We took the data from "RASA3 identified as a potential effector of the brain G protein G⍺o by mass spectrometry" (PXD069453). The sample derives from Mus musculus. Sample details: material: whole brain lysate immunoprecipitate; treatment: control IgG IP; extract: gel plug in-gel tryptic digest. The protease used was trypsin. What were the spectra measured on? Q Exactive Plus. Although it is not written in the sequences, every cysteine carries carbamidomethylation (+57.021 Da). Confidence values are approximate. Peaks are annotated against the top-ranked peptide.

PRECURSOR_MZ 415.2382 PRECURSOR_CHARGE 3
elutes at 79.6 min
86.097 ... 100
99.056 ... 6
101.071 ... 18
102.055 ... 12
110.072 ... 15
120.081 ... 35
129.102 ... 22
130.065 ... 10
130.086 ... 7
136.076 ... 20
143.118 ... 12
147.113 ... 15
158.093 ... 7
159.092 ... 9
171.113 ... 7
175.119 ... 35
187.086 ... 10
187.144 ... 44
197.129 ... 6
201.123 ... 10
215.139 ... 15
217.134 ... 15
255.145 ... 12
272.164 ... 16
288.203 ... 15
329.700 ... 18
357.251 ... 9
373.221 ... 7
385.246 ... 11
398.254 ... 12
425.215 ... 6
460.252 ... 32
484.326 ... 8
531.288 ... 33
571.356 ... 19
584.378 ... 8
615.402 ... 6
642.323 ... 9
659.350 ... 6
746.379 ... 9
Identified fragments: 86.097 imm(L/I); 101.071 imm(Q); 143.118 internal-LG-CO; 158.093 y1-NH3+; 171.113 internal-LG; 175.119 y1+; 187.144 a2+; 197.129 b2-H2O+; 201.123 internal-IS; 215.139 b2+; 255.145 y2-NH3+; 272.164 b3+; 357.251 a4+; 373.221 y3+; 385.246 b4+; 460.252 y4+; 531.288 y5+; 642.323 y6-NH3+; 659.350 y6+; 746.379 y7+
Likeliest peptide: TLGIISQASTPR (confidence 99%)
Modified residues: none
Elemental formula: C53H94N16O18
Bond coverage: 9 of 11
Protein: Dematin (Dmtn, Q9WV69)
Position in protein: 105-116
Neutral mass: 1242.693 Da
Stretches of unproven order: T1-L2, T10-P11